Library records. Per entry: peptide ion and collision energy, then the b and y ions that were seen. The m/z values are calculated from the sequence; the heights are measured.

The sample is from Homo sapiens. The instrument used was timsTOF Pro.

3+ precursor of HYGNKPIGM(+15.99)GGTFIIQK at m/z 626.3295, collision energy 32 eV
275.171	45	y2+
301.130	100	b2+
388.255	75	y3+
405.716	49	b7++
472.194	62	b4+
501.340	40	y4+
507.745	50	b9++
564.766	42	b11++
600.289	16	b5+
615.290	60	b12++
639.350	56	y12++
648.408	28	y5+
688.824	88	b13++
745.366	45	b14++
749.456	22	y6+
788.929	52	y15++
801.909	49	b15++
810.426	7	b7+
863.499	7	y8+
867.447	27	b8+
1010.534	8	y9+
1180.639	40	y11+
1277.692	32	y12+

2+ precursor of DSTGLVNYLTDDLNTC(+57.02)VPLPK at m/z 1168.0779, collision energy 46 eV
454.302	94	y4+
474.219	100	b5+
573.288	80	b6+
814.449	53	y7+
850.394	46	b8+
928.492	47	y8+
963.478	51	b9+
1064.526	71	b10+
1156.603	49	y10+
1271.630	37	y11+
1372.678	24	y12+
1521.707	26	b14+
1648.825	28	y14+

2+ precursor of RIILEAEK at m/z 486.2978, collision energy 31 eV
270.192	11	b2+
276.155	21	y2+
347.193	13	y3+
383.277	31	b3+
476.235	13	y4+
496.361	35	b4+
589.319	5	y5+
625.403	100	b5+
696.440	41	b6+
702.403	10	y6+
815.487	9	y7+
825.483	22	b7+

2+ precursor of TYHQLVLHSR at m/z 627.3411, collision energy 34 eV
399.210	52	y3+
402.177	27	b3+
512.294	53	y4+
530.236	35	b4+
611.362	52	y5+
643.320	44	b5+
724.446	89	y6+
742.388	41	b6+
852.505	100	y7+
992.531	51	b8+

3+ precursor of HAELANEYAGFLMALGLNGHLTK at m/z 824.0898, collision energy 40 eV
226.119	60	b4++
248.160	54	y2+
338.146	59	b3+
361.245	33	y3+
420.240	100	y8++
451.230	34	b4+
464.712	34	b8++
498.303	45	y4+
500.230	35	b9++
512.301	63	y10++
522.267	54	b5+
528.741	74	b10++
555.325	34	y5+
577.821	66	y11++
602.275	55	b11++
634.363	8	y12++
636.310	53	b6+
658.817	44	b12++
669.368	45	y6+
707.897	23	y13++
724.337	31	b13++
736.408	19	y14++
759.856	40	b14++
765.353	36	b7+
782.452	85	y7+
839.473	80	y8+
853.458	56	y16++
928.416	48	b8+
952.557	53	y9+
999.453	34	b9+
1023.595	37	y10+
1055.512	18	b20++
1056.474	47	b10+
1154.635	9	y11+
1162.578	54	b22++
1203.543	82	b11+
1267.719	32	y12+
1316.627	42	b12+
1414.787	47	y13+
1518.705	22	b14+